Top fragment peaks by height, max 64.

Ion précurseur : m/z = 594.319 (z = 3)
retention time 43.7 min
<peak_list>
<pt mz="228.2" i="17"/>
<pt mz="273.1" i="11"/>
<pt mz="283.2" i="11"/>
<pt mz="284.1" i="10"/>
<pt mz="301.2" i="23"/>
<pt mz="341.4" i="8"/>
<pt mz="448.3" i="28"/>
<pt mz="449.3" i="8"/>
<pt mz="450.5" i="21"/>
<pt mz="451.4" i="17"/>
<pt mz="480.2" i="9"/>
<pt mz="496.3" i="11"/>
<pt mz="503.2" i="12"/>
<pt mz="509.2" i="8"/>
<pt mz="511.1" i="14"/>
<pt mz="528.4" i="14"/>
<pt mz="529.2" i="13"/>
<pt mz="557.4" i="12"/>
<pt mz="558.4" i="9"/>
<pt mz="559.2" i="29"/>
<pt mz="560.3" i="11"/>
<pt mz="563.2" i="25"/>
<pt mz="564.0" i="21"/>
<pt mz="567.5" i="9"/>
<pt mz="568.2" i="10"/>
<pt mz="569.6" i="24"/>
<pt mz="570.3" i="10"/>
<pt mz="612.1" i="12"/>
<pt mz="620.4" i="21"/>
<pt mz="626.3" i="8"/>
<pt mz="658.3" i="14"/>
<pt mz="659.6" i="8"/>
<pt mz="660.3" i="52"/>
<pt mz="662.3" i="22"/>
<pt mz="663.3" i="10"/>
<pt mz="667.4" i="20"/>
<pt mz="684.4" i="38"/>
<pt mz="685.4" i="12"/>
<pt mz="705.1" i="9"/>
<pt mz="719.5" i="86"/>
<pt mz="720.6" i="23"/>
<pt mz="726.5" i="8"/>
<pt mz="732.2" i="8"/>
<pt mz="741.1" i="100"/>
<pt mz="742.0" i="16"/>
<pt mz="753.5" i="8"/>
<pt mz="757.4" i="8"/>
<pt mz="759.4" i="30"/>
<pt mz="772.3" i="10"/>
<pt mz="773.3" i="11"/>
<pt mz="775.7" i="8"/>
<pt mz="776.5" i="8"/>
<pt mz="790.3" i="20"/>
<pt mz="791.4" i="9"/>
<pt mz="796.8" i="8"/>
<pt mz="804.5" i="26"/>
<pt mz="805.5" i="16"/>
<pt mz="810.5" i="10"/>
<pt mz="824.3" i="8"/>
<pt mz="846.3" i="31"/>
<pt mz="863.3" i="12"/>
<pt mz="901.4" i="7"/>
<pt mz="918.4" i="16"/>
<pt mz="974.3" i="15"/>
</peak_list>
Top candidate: [+57.0215]-NEIKALHQQVDSLTK (confidence 55%); alternatively NE[+57.0215]IKALHQQVDSLTK (confidence 25%); alternatively anything else (confidence 20%)
Observed mass: 1779.935 Da
Peak annotations (first sequence):
448.3	y4
449.3	y4 iso1
496.3	b8++
528.4	y9++
563.2	y5
620.4	y11++
662.3	y6
663.3	y6 iso1
667.4	b11++
684.4	y12++
741.1	y13++
773.3	y7-NH3
790.3	y7
791.4	y7 iso1
863.3	b7
901.4	y8-NH3
918.4	y8

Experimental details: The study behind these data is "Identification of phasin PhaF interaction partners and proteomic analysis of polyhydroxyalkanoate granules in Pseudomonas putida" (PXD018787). Material from Pseudomonas putida KT2440 was analysed. Recorded for this sample: strain: KT2440; material: soluble cell lysate, Ni-Sepharose eluate; treatment: His6-PhaF bait pull-down; medium: M63 nitrogen-limited minimal medium with 15 mM sodium octanoate; time: 24 hours; extract: Ni-Sepharose affinity elution. The digest was prepared with trypsin. Instrument: LTQ Orbitrap Velos, CID. The fragment scans are low resolution (about ±0.5 m/z).